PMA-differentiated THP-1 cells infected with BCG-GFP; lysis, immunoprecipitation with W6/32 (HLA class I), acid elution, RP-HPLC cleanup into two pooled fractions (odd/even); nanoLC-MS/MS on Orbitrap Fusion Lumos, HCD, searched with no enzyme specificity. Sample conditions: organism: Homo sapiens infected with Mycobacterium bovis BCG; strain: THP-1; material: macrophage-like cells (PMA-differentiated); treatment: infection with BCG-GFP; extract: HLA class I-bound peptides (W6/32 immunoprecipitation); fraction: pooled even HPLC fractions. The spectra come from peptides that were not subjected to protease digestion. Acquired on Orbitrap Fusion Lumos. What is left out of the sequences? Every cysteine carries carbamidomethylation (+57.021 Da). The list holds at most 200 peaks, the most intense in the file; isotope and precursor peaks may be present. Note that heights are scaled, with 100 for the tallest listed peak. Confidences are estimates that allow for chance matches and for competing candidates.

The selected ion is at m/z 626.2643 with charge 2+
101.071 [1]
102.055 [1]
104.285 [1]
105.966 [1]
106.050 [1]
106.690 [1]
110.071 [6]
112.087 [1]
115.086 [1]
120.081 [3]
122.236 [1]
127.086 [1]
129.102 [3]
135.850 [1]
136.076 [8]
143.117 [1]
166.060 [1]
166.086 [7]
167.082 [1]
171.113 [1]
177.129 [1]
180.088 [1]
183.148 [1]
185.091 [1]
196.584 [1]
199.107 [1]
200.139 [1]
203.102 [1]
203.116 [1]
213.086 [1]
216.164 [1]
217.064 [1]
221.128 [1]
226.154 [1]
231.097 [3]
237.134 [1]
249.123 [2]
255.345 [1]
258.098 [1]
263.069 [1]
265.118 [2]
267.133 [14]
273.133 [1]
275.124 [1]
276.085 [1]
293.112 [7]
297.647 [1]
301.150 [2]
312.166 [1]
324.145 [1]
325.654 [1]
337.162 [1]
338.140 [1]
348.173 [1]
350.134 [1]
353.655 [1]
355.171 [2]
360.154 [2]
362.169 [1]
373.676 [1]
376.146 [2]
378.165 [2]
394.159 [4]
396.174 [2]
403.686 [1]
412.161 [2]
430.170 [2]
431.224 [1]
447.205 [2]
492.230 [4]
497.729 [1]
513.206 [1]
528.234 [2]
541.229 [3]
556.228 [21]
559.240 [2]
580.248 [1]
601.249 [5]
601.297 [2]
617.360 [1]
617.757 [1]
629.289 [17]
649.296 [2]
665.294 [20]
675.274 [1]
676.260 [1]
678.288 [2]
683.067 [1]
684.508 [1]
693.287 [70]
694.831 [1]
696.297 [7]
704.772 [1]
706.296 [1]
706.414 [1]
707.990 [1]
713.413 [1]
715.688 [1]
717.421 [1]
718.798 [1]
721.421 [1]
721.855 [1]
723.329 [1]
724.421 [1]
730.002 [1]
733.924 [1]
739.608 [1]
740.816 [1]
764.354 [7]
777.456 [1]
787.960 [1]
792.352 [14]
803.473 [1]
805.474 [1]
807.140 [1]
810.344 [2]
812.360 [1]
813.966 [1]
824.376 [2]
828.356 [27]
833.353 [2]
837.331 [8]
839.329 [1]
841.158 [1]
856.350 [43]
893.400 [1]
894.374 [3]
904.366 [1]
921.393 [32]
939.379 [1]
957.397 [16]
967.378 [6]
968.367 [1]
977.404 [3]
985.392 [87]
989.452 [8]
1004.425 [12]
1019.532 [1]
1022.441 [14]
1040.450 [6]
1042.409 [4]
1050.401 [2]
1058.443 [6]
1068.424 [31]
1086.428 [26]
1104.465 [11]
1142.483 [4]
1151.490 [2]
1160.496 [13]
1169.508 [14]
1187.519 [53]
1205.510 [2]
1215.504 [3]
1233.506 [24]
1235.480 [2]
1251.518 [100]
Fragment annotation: y1+ (166.086) | y2+ (267.133) | y3+ (396.174) | y4+ (559.240) | y5+ (696.297) | y6+ (833.353) | y7+ (989.452) | b2+ (263.069) | b4+ (556.228) | b5+ (693.287) | b6+ (856.350) | b7+ (985.392) | y2-H2O+ (249.123) | y3-H2O+ (378.165) | y4-H2O+ (541.229) | y5-H2O+ (678.288) | b3-CH4SO+ (355.171) | b4-CH4SO+ (492.230) | b5-CH4SO+ (629.289) | b5-H2O+ (675.274) | b5-NH3+ (676.260) | b5-H2O++ (338.140) | b6-CH4SO+ (792.352) | b6-NH3+ (839.329) | b7-CH4SO+ (921.393) | b7-H2O+ (967.378) | b7-NH3+ (968.367) | b8-CH4SO+ (1022.441) | b8-H2O+ (1068.424) | a4+ (528.234) | a5+ (665.294) | a6+ (828.356) | a7+ (957.397) | parent+ (1251.518) | ET-CO internal (203.102) | ET-H2O internal (213.086) | ET internal (231.097) | YE-CO internal (265.118) | HH internal (275.124) | YE internal (293.112) | YET-H2O internal (376.146) | YET internal (394.159) | HYE-H2O internal (412.161) | HYE internal (430.170) | RHH internal (431.224) | immonium E (102.055) | immonium H (110.071) | immonium R-NH3 (112.087) | immonium F (120.081) | immonium Y (136.076)
Best candidate: M[Oxidation]DRHHYETF
Certainty: high
PTMs: oxidation on M1
Calculated mass: 1250.5139 Da
Mass error: +0.2 ppm
Share of listed intensity explained: 70%
Bond coverage: 7 of 8
Neutral mass: 1250.514 Da
Stretches of unproven order: M1-D2